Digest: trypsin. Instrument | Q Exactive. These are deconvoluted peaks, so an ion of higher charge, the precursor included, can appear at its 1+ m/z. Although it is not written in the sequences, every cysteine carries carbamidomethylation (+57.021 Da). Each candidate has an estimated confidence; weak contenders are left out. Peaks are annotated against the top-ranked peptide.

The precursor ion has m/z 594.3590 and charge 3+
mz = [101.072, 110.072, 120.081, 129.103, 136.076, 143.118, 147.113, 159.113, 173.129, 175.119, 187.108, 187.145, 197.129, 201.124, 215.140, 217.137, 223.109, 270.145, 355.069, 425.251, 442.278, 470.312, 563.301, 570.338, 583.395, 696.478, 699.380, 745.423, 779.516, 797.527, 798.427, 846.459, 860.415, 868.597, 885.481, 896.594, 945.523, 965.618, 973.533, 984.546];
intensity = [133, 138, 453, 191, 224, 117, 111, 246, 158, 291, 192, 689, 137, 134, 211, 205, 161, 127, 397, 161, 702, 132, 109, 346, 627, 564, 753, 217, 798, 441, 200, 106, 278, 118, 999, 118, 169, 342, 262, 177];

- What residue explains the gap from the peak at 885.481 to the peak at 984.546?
  The match is valine (V): gap 99.065, residue mass 99.068.

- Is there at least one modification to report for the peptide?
  No.

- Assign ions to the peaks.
  175.119: y1, 442.278: y4, 570.338: y5, 699.380: y6, 885.481: y8, 984.546: y9, 470.312: b4, 583.395: b5, 696.478: b6, 797.527: b7, 896.594: b8, 425.251: y4-NH3, 779.516: b7-H2O, 965.618: b9-H2O, 868.597: a8, 159.113: internal VS-CO, 173.129: internal VT-CO, 187.108: internal VS, 187.145: internal TI-CO, 197.129: internal TI-H2O, 201.124: internal VT, 215.140: internal TI, 101.072: imm. Q

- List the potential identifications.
  RLVTILTVSVEQPGLR (confidence 99%)

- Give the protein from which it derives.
  Flagellar attachment zone protein 1 conserved domain-containing protein (TB927.1.4310, Q4GYE7), residues 990 to 1005.